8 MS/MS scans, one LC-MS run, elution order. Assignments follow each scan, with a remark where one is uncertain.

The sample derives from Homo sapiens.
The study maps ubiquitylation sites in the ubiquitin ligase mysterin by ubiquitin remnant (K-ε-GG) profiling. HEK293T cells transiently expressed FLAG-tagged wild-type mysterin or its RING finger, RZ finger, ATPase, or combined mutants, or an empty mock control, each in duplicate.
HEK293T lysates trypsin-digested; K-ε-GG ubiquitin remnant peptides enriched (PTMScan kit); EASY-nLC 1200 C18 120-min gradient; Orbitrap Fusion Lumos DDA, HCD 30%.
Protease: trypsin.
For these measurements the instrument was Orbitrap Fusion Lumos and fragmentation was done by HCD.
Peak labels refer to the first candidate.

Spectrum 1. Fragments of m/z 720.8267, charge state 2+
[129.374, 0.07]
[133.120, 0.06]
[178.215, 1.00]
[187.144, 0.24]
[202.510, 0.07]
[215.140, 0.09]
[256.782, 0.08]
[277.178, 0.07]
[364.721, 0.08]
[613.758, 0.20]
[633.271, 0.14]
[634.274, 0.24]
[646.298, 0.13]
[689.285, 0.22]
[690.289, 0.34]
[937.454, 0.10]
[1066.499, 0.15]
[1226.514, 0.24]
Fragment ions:
ion	m/z
y7	937.454
y8 +E	1066.499
y9 +C[Carbamidomethyl]	1226.514
y9²⁺	613.758
b2 +TL	215.140
a2	187.144
internal C[Carbamidomethyl]K[GG]ET	633.271
Match: TLC[Carbamidomethyl]EC[Carbamidomethyl]K[GG]ETASK (fair, 70%) or TLC[Carbamidomethyl]EC[Carbamidomethyl]KETASK[GG] (speculative, 15%)
Protein: E3 ubiquitin-protein ligase RNF213 (RNF213, Q63HN8)

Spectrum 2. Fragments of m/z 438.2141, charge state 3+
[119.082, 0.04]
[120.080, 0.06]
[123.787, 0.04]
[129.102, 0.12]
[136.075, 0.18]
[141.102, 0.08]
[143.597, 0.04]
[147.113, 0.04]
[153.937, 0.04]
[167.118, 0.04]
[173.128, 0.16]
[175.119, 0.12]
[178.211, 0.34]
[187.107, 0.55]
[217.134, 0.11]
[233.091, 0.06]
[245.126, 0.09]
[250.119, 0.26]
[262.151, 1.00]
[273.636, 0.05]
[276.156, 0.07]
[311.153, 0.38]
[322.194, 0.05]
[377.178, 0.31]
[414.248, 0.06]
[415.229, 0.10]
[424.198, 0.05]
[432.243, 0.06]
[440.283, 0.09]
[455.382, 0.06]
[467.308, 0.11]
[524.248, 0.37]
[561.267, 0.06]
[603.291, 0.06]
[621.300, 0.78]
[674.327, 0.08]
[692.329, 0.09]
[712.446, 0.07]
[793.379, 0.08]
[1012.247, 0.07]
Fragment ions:
ion	m/z
y1 +R	175.119
y2 +S	262.151
y3 +D	377.178
y4 +F	524.248
y7 +TAP	793.379
b4	621.300
b4²⁺	311.153
b5 +A	692.329
y2-NH3	245.126
b4-H2O	603.291
b5-H2O	674.327
a2	250.119
internal K[GG]TA	415.229
F immonium	120.080
Y immonium	136.075
Match: NYK[GG]TAPFDSR (firm, 99%)
Intensity explained: 62%
Protein: Cytochrome c oxidase subunit 6B1 (COX6B1, P14854)
Order not shown by the fragments: N1-K3

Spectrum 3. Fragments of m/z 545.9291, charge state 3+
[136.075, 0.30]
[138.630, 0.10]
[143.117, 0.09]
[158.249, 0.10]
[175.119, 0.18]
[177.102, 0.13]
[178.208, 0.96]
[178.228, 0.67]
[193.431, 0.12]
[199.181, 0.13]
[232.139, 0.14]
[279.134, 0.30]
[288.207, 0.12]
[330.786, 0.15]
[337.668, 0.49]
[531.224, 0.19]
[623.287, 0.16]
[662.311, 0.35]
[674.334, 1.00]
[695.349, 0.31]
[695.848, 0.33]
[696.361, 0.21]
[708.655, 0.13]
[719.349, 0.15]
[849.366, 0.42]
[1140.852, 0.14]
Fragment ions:
ion	m/z
y1 +R	175.119
y2 +L	288.207
y5 +PC[Carbamidomethyl]E	674.334
y5²⁺	337.668
b4	531.224
b7 +NFG	849.366
Match: K[GG]AC[Carbamidomethyl]GNFGIPC[Carbamidomethyl]ELR (good, 90%)
Intensity explained: 33%
Protein: Bifunctional phosphoribosylaminoimidazole carboxylase/phosphoribosylaminoimidazole succinocarboxamide synthetase (PAICS, P22234)
Order not shown by the fragments: K1-G4, N5-G7, P9-E11

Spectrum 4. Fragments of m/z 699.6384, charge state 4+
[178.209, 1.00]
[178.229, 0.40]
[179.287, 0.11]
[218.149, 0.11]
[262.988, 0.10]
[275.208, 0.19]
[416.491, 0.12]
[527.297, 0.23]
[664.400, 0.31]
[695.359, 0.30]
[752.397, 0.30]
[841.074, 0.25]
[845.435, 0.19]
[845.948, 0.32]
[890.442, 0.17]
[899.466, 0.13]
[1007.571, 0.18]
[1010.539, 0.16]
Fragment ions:
ion	m/z
y2 +AK	218.149
y6	664.400
y8 +TK[GG]	1007.571
b4	527.297
b8	1010.539
b15²⁺	845.435
b13-H2O²⁺	752.397
Match: ERIQPEEKPVEVSPAVTK[GG]GLYIAK (good, 85%)
Intensity explained: 33%
Protein: Spartin (SPART, Q8N0X7)
Order not shown by the fragments: E1-Q4, P5-K8, P9-A15, T17-K18, G19-I22, A23-K24

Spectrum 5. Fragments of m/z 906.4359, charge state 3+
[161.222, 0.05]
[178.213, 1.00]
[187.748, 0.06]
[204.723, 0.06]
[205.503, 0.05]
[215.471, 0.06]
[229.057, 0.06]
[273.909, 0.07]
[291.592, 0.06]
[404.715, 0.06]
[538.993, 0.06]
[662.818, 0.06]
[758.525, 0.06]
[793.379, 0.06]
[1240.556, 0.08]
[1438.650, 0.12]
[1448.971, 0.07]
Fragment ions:
ion	m/z
y11	1240.556
y13 +PT	1438.650
b8	793.379
Match: ETHASAPVK[GG]MLPTYVC[Carbamidomethyl]ATPDGTEK (tentative, 60%)

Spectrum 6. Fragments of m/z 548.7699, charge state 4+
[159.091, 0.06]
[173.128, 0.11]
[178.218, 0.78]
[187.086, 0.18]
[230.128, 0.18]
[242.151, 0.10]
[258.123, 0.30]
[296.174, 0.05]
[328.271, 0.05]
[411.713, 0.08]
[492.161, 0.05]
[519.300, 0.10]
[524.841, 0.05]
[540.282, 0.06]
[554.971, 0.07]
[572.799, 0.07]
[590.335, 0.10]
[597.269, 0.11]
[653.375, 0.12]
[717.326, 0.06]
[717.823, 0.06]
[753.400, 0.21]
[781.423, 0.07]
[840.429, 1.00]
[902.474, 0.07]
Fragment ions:
ion	m/z
y4	540.282
y5 +L	653.375
y6 +Q	781.423
y9²⁺ +SFE	572.799
y11²⁺ +EC[Carbamidomethyl]	717.326
b2 +LQ	242.151
y11²⁺ iso1	717.823
Match: LQAFGK[GG]EC[Carbamidomethyl]SFEQLEHVR (good, 90%)
Intensity explained: 13%
Protein: Coiled-coil domain-containing protein 28B (CCDC28B, Q9BUN5)
Order not shown by the fragments: L1-Q2, A3-K6, E7-C8, S9-E11, E14-R17

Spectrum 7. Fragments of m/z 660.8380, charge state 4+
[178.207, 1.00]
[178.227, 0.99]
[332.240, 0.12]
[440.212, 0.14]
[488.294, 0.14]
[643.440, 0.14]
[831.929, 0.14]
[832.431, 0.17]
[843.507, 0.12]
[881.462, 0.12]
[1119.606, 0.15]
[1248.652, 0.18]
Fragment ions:
ion	m/z
y3 +K[GG]AR	488.294
y6 +ELL	843.507
y8 +FE	1119.606
y9 +E	1248.652
y13²⁺	831.929
y14²⁺ +V	881.462
b7²⁺	440.212
y13²⁺ iso1	832.431
Match: KHPNEIC[Carbamidomethyl]VPMSVEFEELLK[GG]AR (good, 90%)
Intensity explained: 34%
Protein: Splicing factor 3A subunit 3 (SF3A3, Q12874)
Order not shown by the fragments: K1-C7, P9-V12, F14-E15, E16-L18, K19-R21

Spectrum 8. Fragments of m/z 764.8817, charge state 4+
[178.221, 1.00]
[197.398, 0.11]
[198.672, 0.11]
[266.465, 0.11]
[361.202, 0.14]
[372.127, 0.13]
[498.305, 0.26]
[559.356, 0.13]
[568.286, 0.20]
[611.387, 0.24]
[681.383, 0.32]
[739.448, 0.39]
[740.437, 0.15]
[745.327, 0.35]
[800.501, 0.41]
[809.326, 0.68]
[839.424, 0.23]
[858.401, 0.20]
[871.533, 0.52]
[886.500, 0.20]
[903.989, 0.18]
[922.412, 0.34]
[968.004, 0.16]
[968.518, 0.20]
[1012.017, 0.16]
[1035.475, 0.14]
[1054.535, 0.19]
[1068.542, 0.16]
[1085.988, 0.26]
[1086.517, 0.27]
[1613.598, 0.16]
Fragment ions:
ion	m/z
y2 +WR	361.202
y6	809.326
y7 +L	922.412
y8 +L	1035.475
y17²⁺	1085.988
b4	498.305
b5 +I	611.387
b6 +Q	739.448
b7 +F	886.500
b15²⁺	968.004
y6-CH4SO	745.327
Match: RLVEIQFPAEHGWK[GG]ESLLGDM[Oxidation]EWR (good, 90%)
Intensity explained: 39%
Protein: E3 ubiquitin-protein ligase RNF213 (RNF213, Q63HN8)
Order not shown by the fragments: R1-E4, P8-E15, G19-E22, W23-R24